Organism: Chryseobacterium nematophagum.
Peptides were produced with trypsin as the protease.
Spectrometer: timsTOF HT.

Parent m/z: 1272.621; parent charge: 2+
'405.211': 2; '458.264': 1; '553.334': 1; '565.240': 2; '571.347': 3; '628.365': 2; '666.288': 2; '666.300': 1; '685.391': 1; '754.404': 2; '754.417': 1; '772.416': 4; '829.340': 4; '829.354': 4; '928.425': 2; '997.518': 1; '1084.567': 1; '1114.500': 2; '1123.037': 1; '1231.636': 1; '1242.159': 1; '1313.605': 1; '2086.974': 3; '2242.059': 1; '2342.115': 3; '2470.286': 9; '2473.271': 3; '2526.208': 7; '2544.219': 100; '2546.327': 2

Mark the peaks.
405.211: y4; 565.240: y5; 666.288: y6; 829.354: y7; 928.425: y8; 1114.500: y9; 1313.605: y12; 2086.974: y20; 2342.115: y23; 458.264: b5; 571.347: b6; 628.365: b7; 685.391: b8; 772.416: b9; 1084.567: b12; 1231.636: b13; 553.334: b6-H2O; 754.404: b9-H2O; 2544.219: precursor

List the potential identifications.
1) TTVGVLGGSPTNFGAAWVYTC[+57.0215]GSNK - 99%

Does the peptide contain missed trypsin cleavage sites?
Missed cleavages: none.